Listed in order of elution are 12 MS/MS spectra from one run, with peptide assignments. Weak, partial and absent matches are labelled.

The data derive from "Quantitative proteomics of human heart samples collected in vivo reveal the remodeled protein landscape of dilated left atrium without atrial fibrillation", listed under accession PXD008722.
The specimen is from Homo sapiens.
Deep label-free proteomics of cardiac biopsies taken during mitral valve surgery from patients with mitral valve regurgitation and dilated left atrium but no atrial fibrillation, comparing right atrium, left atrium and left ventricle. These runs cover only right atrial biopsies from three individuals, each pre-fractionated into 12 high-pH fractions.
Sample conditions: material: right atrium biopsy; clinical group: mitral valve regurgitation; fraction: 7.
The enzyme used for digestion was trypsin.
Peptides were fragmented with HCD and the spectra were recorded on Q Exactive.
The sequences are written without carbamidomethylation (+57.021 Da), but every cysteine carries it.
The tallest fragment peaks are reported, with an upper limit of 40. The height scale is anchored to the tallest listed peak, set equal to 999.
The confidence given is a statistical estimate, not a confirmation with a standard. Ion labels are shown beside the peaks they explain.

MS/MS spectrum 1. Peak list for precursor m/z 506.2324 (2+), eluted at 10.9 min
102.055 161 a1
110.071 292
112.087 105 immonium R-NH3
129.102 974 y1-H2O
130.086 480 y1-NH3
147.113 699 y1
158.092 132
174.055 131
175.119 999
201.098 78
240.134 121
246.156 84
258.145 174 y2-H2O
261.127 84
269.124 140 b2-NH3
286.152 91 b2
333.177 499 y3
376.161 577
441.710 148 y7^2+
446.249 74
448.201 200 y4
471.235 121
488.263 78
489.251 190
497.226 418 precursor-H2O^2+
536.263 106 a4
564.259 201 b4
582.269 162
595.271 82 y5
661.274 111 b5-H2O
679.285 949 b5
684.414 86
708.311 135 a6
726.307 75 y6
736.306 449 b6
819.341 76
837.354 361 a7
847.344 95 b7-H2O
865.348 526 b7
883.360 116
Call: ERMFN[+0.9840]GEK
Estimated confidence: near certain
Lower-ranked matches: none
Mods: deamidation on N5 | Molecular formula: C42H66N12O15S | Calculated mass: 1010.4491 Da | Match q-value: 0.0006 | Protein: Glucose-6-phosphate isomerase (GPI, P06744)

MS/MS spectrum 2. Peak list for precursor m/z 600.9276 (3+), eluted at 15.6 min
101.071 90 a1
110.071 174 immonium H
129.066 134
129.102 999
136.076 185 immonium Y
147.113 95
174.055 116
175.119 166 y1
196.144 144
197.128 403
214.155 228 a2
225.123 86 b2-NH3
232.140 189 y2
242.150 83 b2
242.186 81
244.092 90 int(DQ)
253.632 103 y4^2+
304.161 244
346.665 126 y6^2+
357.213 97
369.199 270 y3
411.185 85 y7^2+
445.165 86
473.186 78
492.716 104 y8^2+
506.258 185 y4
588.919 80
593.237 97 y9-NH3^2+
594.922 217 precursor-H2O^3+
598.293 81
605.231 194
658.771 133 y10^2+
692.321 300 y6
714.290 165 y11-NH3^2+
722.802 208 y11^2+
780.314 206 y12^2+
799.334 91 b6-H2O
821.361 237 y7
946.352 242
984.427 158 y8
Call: QIDQNW[+31.9898]YEGEHHGR
Estimated confidence: very likely
Lower-ranked matches: none
Mods: dioxidation on W6 | Molecular formula: C76H105N25O27 | Calculated mass: 1799.7612 Da | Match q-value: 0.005 | Protein: Sorbin and SH3 domain-containing protein 1 (SORBS1, Q9BX66)

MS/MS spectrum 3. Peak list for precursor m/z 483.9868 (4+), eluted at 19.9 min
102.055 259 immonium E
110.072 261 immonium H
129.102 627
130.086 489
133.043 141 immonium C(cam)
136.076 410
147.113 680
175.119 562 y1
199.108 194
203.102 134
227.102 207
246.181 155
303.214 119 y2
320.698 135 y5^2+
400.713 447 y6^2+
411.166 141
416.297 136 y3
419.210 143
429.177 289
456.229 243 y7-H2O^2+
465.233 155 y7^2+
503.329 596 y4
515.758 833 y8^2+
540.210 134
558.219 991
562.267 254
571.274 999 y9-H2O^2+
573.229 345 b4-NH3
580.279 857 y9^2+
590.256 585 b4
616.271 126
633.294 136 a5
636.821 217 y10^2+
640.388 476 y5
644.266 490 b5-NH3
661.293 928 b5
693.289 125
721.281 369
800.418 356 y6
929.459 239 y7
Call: KEW[+31.9898]NALETECHSLKR
Estimated confidence: very likely
Lower-ranked matches: none
Mods: dioxidation on W3 | Molecular formula: C81H129N25O28S | Calculated mass: 1931.9160 Da | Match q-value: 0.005 | Protein: Sarcolemmal membrane-associated protein (SLMAP, Q14BN4)

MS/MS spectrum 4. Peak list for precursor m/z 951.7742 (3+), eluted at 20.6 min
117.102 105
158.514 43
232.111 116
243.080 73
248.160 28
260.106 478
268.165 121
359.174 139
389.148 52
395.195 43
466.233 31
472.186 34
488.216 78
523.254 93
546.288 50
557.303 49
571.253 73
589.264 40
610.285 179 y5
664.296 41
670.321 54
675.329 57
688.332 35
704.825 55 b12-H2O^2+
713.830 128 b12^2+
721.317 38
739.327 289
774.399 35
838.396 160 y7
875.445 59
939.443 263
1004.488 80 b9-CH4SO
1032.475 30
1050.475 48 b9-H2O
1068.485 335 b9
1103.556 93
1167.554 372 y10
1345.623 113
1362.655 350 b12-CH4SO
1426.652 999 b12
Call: M[+15.9949]MTKKPGMFFNPEESELDLTYGNR at M+2
Estimated confidence: long shot
Lower-ranked matches: MMTKKPGM[+15.9949]FFNPEESELDLTYGNR at M+2 (long shot); MM[+15.9949]TKKPGMFFNPEESELDLTYGNR at M+2 (long shot); MMTKKP[+15.9949]GMFFNPEESELDLTYGNR at M+2 (long shot)

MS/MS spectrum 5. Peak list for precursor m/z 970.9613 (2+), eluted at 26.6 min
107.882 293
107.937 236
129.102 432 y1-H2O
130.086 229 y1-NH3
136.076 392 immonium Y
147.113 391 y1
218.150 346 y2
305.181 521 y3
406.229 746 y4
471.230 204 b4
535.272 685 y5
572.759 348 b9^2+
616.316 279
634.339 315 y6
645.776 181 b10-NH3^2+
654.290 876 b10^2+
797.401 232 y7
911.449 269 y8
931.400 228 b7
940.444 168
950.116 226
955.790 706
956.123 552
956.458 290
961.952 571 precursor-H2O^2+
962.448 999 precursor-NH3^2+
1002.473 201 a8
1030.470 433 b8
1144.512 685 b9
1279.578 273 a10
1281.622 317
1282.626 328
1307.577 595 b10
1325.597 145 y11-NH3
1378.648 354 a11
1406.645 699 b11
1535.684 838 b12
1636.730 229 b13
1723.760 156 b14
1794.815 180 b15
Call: NRAEQW[+31.9898]NVNYVETSAK
Estimated confidence: very likely
Lower-ranked matches: none
Mods: dioxidation on W6 | Molecular formula: C82H125N25O30 | Calculated mass: 1939.9024 Da | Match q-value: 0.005 | Protein: Ras-related protein Ral-A (RALA, P11233)

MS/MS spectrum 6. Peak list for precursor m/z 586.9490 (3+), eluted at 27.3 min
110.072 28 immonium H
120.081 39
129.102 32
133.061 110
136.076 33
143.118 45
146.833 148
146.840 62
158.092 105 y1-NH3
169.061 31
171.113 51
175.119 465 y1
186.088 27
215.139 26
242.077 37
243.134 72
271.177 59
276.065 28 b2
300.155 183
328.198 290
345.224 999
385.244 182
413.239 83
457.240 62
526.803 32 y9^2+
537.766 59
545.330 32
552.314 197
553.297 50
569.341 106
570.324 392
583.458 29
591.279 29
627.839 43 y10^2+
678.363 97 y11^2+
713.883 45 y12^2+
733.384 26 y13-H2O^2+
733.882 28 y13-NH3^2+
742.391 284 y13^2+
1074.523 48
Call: DCGATW[+15.9949]VVLGHSERR
Estimated confidence: toss-up
Lower-ranked matches: none

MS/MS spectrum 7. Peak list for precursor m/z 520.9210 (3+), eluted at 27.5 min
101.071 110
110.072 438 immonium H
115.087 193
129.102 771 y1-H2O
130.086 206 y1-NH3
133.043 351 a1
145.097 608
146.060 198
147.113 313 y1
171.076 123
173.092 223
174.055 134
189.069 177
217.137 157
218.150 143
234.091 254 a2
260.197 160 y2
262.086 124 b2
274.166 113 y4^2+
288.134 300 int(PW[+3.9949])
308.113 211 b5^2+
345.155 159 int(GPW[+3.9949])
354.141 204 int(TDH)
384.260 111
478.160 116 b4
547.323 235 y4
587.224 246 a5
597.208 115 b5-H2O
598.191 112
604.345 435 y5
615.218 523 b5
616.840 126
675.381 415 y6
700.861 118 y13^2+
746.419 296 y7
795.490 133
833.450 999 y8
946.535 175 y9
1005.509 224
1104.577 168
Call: CTTDHISAAGPW[+3.9949]LK
Estimated confidence: very likely
Lower-ranked matches: none
Mods: oxidation to kynurenine on W12 | Molecular formula: C67H105N19O22S | Calculated mass: 1559.7402 Da | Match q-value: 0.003 | Protein: Aconitate hydratase, mitochondrial (ACO2, Q99798)

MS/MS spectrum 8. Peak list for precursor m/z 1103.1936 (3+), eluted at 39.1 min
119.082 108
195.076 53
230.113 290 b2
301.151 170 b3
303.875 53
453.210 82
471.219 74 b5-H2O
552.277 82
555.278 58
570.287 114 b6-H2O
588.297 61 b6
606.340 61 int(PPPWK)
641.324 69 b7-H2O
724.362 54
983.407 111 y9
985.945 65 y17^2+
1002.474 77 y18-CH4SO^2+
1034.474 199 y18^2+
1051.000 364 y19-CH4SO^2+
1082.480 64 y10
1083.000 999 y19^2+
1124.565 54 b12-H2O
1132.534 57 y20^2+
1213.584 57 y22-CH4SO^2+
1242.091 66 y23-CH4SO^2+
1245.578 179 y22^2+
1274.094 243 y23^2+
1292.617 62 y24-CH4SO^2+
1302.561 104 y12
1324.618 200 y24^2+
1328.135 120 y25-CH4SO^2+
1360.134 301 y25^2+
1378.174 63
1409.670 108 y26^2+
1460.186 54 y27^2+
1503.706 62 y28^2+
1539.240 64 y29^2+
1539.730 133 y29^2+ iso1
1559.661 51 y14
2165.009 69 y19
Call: TQASTVATGPEVPPPWKQEGYVASSSEAEM[+15.9949]R at M+1
Estimated confidence: near certain
Lower-ranked matches: none
Mods: oxidation on M30 | Molecular formula: C142H220N38O51S | Calculated mass: 3305.5510 Da | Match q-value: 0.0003 | Protein: Titin (TTN, Q8WZ42)

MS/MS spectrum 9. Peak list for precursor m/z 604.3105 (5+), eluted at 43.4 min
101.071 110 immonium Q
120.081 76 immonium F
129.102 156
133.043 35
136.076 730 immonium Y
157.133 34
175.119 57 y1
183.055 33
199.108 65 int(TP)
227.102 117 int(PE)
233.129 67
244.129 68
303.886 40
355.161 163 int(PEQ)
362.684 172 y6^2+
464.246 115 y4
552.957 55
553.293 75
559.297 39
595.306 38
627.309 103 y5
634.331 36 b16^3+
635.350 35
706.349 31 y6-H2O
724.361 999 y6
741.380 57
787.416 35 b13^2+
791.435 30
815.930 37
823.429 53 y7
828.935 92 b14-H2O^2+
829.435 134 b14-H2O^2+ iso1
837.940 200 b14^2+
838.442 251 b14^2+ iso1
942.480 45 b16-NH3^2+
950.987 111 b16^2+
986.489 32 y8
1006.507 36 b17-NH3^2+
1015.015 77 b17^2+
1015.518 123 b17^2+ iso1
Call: KFIWTNHKFNVTGTPEQYVPYSTTR at M+3
Estimated confidence: very likely
Lower-ranked matches: none
Mods: none | Molecular formula: C140H204N36O39 | Calculated mass: 3013.5086 Da | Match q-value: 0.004 | Protein: NADH dehydrogenase [ubiquinone] 1 alpha subcomplex subunit 12 (NDUFA12, Q9UI09)

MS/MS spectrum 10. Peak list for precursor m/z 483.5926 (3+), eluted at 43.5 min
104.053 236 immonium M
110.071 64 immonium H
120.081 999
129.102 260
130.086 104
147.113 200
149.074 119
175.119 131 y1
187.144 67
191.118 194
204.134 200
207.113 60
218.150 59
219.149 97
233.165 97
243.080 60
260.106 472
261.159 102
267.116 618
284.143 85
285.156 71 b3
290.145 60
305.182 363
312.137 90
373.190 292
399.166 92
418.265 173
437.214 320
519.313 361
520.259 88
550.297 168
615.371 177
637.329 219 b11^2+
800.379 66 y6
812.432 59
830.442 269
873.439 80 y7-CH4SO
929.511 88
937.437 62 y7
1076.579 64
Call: LGNIIHAM[+15.9949]IMYR at M+1
Estimated confidence: long shot
Lower-ranked matches: LGNIIHAMIM[+15.9949]YR at M+1 (long shot)

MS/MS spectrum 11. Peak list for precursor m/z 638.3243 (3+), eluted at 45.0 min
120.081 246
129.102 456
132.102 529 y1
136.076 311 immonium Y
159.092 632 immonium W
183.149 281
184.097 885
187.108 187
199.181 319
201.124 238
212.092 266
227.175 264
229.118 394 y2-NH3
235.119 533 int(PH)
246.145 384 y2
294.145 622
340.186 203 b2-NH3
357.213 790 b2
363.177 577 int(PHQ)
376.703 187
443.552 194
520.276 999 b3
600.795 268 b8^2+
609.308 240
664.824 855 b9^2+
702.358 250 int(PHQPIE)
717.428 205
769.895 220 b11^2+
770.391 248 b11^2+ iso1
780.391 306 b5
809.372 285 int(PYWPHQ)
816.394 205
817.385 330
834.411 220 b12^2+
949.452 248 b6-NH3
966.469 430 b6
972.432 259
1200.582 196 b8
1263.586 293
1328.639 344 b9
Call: KK[+100.0160]YPYWPHQPIENL
Estimated confidence: very likely
Lower-ranked matches: none
Mods: succinylation on K2 | Molecular formula: C92H129N21O24 | Calculated mass: 1911.9519 Da | Protein: ATP synthase peripheral stalk subunit d, mitochondrial (ATP5PD, O75947)

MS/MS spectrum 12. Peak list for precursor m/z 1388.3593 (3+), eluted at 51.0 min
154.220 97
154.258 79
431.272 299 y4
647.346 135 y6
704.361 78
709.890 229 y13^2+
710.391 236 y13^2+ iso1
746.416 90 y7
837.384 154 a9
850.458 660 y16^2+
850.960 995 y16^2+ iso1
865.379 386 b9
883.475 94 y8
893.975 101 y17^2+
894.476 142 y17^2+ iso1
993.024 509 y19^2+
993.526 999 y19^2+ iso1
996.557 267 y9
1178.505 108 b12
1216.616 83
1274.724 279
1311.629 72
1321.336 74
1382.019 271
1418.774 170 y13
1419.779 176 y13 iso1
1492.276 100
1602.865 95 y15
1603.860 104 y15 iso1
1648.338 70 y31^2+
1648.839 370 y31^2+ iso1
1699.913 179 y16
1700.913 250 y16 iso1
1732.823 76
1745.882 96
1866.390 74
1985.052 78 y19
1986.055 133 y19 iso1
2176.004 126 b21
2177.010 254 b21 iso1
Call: AENEAGVGHPSEPTEILSIEDPTSPPSPPLDLHVTDAGRK at M+3
Estimated confidence: very likely
Lower-ranked matches: none
Mods: none | Molecular formula: C179H283N49O65 | Calculated mass: 4159.0346 Da | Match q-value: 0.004 | Protein: Titin (TTN, Q8WZ42)